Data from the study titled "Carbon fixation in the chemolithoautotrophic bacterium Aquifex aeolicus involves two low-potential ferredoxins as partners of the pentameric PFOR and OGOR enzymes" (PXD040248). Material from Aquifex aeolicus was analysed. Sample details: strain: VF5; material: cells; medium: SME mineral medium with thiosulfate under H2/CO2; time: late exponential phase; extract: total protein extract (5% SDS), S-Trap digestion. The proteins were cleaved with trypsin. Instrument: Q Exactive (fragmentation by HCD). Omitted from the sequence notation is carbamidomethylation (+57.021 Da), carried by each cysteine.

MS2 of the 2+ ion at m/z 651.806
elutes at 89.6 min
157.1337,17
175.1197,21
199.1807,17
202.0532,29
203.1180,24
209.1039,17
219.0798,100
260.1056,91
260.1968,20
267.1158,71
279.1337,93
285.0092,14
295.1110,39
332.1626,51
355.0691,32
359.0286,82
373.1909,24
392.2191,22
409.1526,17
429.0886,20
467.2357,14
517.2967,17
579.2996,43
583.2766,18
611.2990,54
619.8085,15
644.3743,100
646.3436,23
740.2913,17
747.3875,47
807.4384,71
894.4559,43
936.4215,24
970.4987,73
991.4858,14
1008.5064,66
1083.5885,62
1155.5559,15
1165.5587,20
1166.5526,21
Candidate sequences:
1. M[+15.9949]FNFTEEQIK | confident, 99%
Monoisotopic mass: 1301.5962 Da
Share of listed intensity explained: 24%
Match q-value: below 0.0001
Peak labels: 260.1968 [y2], 267.1158 [a2], 295.1110 [b2], 409.1526 [b3], 517.2967 [y4], 619.8085 [precursor-CH4SO^2], 646.3436 [y5], 747.3875 [y6], 894.4559 [y7], 1008.5064 [y8], 1155.5559 [y9]
Probably mixed in: AM[+15.9949]IYYPLTTGR [z=2] - 175.1197 [y1], 219.0798 [b2], 332.1626 [b3], 644.3743 [y6], 807.4384 [y7], 970.4987 [y8], 1083.5885 [y9]